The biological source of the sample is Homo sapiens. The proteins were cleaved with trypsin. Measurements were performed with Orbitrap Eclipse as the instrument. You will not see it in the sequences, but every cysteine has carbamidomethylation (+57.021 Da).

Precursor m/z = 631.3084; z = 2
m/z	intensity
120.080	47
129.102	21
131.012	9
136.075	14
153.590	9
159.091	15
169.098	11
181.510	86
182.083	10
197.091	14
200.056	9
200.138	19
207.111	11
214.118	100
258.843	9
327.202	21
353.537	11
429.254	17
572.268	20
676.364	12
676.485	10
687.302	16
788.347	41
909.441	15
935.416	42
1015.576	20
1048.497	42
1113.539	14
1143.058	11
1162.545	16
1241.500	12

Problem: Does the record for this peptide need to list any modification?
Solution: Nope.

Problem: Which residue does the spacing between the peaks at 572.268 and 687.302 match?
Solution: Peak-to-peak difference 115.034; matches aspartate (D), residue mass 115.027.

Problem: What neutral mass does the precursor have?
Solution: Computed: 1260.602 Da. Method: (m/z − 1.00728) × 2.

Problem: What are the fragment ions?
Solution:
m/z 182.083: y1
m/z 572.268: y4
m/z 687.302: y5
m/z 788.347: y6
m/z 935.416: y7
m/z 1048.497: y8
m/z 1162.545: y9
m/z 214.118: b2
m/z 327.202: b3
m/z 197.091: b2-NH3
m/z 120.080: immonium F
m/z 136.075: immonium Y

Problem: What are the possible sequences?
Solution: VNLFTDFDKY - high, 99%

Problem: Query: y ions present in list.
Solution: y1, y4, y5, y6, y7, y8 and y9.

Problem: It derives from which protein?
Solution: Eukaryotic translation initiation factor 3 subunit B (EIF3B, P55884), residues 263 to 272.